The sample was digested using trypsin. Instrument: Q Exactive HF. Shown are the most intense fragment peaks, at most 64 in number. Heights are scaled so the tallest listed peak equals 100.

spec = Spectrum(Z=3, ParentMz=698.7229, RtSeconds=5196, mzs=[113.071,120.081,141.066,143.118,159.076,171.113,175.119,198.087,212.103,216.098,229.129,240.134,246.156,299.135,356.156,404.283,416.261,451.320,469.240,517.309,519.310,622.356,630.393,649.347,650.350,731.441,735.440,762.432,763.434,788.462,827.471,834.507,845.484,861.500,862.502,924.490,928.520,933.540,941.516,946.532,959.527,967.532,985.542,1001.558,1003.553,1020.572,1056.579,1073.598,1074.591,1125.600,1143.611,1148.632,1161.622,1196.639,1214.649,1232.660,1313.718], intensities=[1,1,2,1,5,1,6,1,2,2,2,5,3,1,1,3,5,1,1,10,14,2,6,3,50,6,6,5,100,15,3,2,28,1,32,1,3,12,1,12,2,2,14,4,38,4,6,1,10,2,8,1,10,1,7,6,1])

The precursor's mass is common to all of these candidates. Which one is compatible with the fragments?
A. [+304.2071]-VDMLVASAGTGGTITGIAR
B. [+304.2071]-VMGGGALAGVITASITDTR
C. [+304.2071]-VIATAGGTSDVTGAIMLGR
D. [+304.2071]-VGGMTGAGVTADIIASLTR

A.

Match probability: 99%
Peak identities:
141.066 → internal-AS-H2O
143.118 → internal-VA-CO
159.076 → internal-AS
171.113 → internal-VA
175.119 → y1
198.087 → internal-SAG-H2O
216.098 → internal-SAG
229.129 → y2-NH3
246.156 → y2
404.283 → b1
416.261 → y4
517.309 → y5
519.310 → b2
622.356 → a3
630.393 → y6
650.350 → b3
731.441 → y7
735.440 → a4
763.434 → b4
788.462 → y8
827.471 → y9-H2O
834.507 → a5
845.484 → y9
862.502 → b5
928.520 → y10-H2O
933.540 → b6
946.532 → y10
985.542 → y11-H2O
1003.553 → y11
1020.572 → b7
1056.579 → y12-H2O
1073.598 → b8-H2O
1074.591 → y12
1143.611 → y13-H2O
1148.632 → b9
1161.622 → y13
1214.649 → y14-H2O
1232.660 → y14
1313.718 → y15-H2O